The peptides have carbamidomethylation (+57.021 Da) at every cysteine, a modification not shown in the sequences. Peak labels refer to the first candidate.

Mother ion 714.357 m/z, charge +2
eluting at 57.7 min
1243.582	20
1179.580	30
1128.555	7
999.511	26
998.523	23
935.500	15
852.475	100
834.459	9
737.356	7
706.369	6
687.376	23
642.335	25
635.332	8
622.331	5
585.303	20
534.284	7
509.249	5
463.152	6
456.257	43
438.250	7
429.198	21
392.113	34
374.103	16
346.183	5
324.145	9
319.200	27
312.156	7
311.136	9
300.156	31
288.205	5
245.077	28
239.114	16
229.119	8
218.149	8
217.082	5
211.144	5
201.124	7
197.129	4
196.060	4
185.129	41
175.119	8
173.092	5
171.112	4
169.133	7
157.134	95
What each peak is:
m/z 852.475: y7
m/z 157.134: a2
m/z 456.257: y4
m/z 185.129: b2
m/z 392.113: internal DEM(ox)
m/z 300.156: b3
m/z 1179.580: y10-CH4SO
m/z 245.077: internal DE
m/z 319.200: y3
m/z 999.511: y8
m/z 642.335: y5
m/z 429.198: b4
m/z 1243.582: y10
m/z 239.114: internal HT
m/z 374.103: internal DEM(ox)-H2O
m/z 834.459: y7-H2O
m/z 324.145: internal WH
m/z 229.119: internal ID
m/z 218.149: y2
m/z 635.332: internal PLWHT
m/z 201.124: y2-NH3
m/z 438.250: y4-H2O
m/z 534.284: internal PLWH
m/z 1128.555: y9
m/z 706.369: internal PLWHTA
m/z 217.082: internal DE-CO
m/z 173.092: internal TA
m/z 211.144: internal PL
Assignment: AIDEM(ox)PLWHTAK
Estimated probability: 99%
Modifications: oxidation on M5
Molecular formula: C64H98N16O19S
Bonds covered: 8 of 11
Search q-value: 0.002

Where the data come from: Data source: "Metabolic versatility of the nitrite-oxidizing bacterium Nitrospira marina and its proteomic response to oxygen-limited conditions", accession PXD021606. Derived from Nitrospira marina Nb-295. Cleavage enzyme: trypsin. For these measurements the instrument was Q Exactive.